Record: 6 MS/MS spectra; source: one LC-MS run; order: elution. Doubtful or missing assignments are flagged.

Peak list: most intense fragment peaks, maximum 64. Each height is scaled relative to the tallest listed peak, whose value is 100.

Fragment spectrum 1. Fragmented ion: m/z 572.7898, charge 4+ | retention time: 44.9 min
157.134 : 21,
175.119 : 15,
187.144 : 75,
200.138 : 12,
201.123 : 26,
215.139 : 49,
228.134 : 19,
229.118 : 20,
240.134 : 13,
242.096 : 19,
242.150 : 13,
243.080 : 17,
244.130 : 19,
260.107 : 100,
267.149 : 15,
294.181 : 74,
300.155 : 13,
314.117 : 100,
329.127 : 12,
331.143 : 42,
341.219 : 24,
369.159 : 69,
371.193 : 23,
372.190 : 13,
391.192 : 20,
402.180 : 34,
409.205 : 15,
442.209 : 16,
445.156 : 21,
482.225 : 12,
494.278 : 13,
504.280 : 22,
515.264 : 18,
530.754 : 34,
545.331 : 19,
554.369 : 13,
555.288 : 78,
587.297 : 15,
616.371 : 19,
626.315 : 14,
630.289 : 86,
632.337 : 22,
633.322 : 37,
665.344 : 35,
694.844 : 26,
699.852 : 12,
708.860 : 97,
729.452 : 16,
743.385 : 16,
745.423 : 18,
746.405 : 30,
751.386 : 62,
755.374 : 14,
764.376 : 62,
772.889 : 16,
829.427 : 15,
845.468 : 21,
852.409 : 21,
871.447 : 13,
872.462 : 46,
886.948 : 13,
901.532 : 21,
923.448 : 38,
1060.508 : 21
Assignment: MQAALDLQSGVLHAADEKDFK selected as M+1
Conf.: 0.99
Mods: none
Calculated mass: 2286.1314 Da
Cleavages seen: 15 of 20
Observed mass: 2287.130 Da (M+1 peak)
Labelled peaks: int(LD-28) 201.123, int(LD) 229.118, b2-18 242.096, int(LQ) 242.150, b2-17 243.080, int(KD) 244.130, b2 260.107, y2 294.181, int(ALD) 300.155, b3-17 314.117, b3 331.143, int(AALD) 371.193, int(QSGV) 372.190, y6(2+) 391.192, b4 402.180, y3 409.205, b5 515.264, y9(2+) 530.754, y10(2+) 587.297, b6 630.289, y12(2+) 665.344, y13-18(2+) 699.852, y13(2+) 708.860, y14-17(2+) 764.376, y14(2+) 772.889, y15(2+) 829.427, y7 852.409, y16(2+) 886.948, y8 923.448, y9 1060.508

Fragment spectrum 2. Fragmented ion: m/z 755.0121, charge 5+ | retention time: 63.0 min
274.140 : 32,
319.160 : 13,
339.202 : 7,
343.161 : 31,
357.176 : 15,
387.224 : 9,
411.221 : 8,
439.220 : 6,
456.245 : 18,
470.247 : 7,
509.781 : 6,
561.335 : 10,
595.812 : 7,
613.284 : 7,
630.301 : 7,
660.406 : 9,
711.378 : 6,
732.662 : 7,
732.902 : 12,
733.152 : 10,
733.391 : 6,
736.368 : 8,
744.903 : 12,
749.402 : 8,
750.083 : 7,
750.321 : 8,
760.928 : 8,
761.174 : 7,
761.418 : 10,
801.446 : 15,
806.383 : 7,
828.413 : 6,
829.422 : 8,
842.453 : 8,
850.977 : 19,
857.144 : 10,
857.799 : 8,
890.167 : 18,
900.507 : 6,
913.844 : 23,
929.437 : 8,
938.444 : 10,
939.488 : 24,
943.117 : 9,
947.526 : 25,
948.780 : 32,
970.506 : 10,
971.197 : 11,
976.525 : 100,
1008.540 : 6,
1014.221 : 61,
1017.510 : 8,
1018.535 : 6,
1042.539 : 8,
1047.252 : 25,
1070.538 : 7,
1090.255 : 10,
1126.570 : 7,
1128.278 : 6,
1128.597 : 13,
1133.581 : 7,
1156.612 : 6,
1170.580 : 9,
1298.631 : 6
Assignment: SSVINEVISTAVTRPDGATAVVILNKDDKDVSVTVR selected as M+2
Conf.: 0.95
Mods: none
Calculated mass: 3768.0269 Da
Cleavages seen: 19 of 35
Observed mass: 3770.024 Da (M+2 peak)
Labelled peaks: b3 274.140, int(NEV) 343.161, int(INE) 357.176, b4 387.224, int(VINE) 456.245, y9(2+) 509.781, y5 561.335, b6-17 613.284, b6 630.301, y6 660.406, b7-18 711.378, y13(2+) 744.903, y14(2+) 801.446, b8 842.453, y15(2+) 850.977, y24(3+) 857.144, y25(3+) 890.167, y16(2+) 900.507, y26(3+) 913.844, y27(3+) 947.526, y28(3+) 976.525, y29(3+) 1014.221, y9 1018.535, y30(3+) 1047.252, y31(3+) 1090.255, y32(3+) 1128.278, y10 1133.581, y22(2+) 1156.612

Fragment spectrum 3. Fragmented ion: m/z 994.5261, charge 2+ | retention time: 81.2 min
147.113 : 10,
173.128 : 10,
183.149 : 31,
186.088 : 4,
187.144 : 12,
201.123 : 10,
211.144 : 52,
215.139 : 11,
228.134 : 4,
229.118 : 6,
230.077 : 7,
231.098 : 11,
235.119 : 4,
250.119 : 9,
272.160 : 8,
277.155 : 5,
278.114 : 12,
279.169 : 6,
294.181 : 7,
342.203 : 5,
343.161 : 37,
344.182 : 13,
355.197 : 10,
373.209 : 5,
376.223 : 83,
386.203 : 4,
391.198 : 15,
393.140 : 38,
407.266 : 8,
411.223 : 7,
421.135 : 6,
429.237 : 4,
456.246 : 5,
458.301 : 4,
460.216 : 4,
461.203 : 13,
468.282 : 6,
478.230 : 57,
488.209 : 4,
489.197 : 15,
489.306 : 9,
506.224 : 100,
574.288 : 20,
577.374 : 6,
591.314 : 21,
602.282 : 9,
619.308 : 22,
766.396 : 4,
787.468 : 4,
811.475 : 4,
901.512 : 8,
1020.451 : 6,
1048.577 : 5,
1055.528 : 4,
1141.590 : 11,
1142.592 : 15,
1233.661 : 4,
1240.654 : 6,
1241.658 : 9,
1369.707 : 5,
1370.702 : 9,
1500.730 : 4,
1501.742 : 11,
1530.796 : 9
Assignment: TLTGLMEVSDQYAGILFK selected as M+2
Conf.: 0.85
Next best: another sequence or form (0.15)
Mods: none
Calculated mass: 1985.0180 Da
Cleavages seen: 11 of 17
Observed mass: 1987.038 Da (M+2 peak)
Labelled peaks: y1 147.113, a2 187.144, b2 215.139, y2-17 277.155, y2 294.181, b4-18 355.197, b4 373.209, y3 407.266, b5-18 468.282, y5 577.374, y7 811.475, y10 1141.590, y10 M+1 1142.592, y11 1240.654, y11 M+1 1241.658, y12 1369.707, y12 M+1 1370.702, y13 1500.730, y13 M+1 1501.742

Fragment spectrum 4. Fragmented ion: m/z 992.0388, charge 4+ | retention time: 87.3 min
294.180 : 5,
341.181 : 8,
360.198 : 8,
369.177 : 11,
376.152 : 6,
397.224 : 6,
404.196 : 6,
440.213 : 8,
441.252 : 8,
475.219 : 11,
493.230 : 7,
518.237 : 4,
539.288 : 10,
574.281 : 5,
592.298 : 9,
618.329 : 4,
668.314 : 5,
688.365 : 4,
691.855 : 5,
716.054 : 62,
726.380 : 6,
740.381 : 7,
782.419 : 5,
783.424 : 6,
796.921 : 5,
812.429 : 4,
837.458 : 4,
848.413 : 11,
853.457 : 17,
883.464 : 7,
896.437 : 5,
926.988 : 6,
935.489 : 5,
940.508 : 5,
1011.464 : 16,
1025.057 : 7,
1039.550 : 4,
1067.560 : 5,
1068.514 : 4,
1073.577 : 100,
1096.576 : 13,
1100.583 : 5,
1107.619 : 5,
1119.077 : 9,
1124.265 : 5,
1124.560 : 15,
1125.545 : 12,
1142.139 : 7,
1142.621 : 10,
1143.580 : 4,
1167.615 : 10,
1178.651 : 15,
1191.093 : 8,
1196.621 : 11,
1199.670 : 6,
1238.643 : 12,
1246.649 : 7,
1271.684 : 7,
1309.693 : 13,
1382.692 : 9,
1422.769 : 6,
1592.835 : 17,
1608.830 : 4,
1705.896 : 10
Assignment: ILPDGVAVELDATKWPIPPVFPWLAAAGGVHESELLR selected as M+1
Conf.: 0.90
Mods: none
Calculated mass: 3963.1298 Da
Cleavages seen: 14 of 36
Observed mass: 3964.126 Da (M+1 peak)
Labelled peaks: int(PPV) 294.180, int(PDGV) 369.177, int(WPI) 397.224, int(PDGVA) 440.213, int(PPVF) 441.252, y17(3+) 618.329, y20(3+) 716.054, b16(2+) 853.457, y7 883.464, y17(2+) 926.988, y19(2+) 1025.057, y9 1039.550, y20(2+) 1073.577, y10 1096.576, y11 1167.615, b22(2+) 1178.651, y12 1238.643, y35(3+) 1246.649, b23(2+) 1271.684, y13 1309.693, b14 1422.769, y15 1608.830, b16 1705.896

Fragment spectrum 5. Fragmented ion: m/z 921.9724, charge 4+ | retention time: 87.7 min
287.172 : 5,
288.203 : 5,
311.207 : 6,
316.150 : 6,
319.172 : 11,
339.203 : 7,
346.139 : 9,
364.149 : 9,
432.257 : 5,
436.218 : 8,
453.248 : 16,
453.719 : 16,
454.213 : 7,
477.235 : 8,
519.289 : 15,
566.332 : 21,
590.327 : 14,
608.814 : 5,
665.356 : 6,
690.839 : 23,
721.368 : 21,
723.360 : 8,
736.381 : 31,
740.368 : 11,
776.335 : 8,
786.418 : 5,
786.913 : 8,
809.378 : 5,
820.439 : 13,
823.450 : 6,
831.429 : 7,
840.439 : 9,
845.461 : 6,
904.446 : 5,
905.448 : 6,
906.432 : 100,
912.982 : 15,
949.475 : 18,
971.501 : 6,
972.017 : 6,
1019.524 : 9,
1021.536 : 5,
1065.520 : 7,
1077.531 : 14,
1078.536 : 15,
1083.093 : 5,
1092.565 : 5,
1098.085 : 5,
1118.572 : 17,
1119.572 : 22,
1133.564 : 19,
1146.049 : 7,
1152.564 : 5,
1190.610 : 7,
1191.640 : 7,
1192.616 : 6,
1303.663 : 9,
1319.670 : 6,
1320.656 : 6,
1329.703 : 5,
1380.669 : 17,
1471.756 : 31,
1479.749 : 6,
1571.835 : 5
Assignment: DTFLKPDFTSLDVVTFAGSGIPAGINIPNYDEIR selected as M+2
Conf.: 0.90
Mods: none
Calculated mass: 3681.8566 Da
Cleavages seen: 15 of 33
Observed mass: 3683.860 Da (M+2 peak)
Labelled peaks: y2 288.203, int(SLD) 316.150, int(GIPA) 339.203, b3-18 346.139, b3 364.149, int(PAGIN) 453.248, y7(2+) 453.719, b4 477.235, int(PAGINI) 566.332, b12(2+) 690.839, y13(2+) 736.381, b13(2+) 740.368, y6 809.378, b15-18(2+) 831.429, b15(2+) 840.439, b16-17(2+) 905.448, y7 906.432, b17(2+) 949.475, y8 1019.524, b9 1065.520, y9 1133.564, b10 1152.564, b23(2+) 1190.610, y11 1303.663, b12 1380.669, y13 1471.756, b13 1479.749

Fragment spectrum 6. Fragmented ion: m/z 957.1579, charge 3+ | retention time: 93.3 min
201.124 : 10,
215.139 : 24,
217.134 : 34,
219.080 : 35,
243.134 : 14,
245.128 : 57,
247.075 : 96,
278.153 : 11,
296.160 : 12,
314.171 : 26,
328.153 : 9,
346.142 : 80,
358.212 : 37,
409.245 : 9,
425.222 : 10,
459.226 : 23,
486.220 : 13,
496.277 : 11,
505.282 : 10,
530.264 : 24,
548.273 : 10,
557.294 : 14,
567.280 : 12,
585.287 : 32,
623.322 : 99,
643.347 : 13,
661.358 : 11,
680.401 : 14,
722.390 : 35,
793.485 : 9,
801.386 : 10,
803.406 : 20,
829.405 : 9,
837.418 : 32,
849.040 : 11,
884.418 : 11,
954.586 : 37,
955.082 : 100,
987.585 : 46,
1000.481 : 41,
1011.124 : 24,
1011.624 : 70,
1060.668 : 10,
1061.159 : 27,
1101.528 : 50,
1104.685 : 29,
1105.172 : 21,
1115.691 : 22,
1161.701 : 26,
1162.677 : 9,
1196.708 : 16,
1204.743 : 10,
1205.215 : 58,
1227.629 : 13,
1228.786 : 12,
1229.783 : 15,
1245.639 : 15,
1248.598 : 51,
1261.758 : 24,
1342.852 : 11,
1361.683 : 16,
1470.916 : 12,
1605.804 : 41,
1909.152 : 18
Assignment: EIALSFP(ox)TETGVPFLFTYDVPTFMK selected as M+3
Conf.: 0.60
Next best: another sequence or form (0.40)
Observed mass: 2868.452 Da (M+3 peak)
Labelled peaks: a2 215.139, b2 243.134, y2 278.153, b3-18 296.160, b3 314.171, int(PFL) 358.212, b4-18 409.245, y3 425.222, b5-18 496.277, int(PFLF) 505.282, y5 623.322, b6-18 643.347, b6 661.358, y6 722.390, y13(2+) 803.406, y7 837.418, y8 1000.481, y9 1101.528, y10 1248.598, y11 1361.683, y13 1605.804

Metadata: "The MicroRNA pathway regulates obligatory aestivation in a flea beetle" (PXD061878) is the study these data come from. organism=Psylliodes chrysocephalus. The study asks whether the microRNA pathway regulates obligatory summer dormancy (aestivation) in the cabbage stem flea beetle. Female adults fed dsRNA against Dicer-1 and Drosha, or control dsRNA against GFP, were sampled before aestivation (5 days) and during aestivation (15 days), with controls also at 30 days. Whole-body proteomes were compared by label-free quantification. Digest: trypsin. The peptide ions were fragmented by HCD; the mass spectrometer was Q Exactive.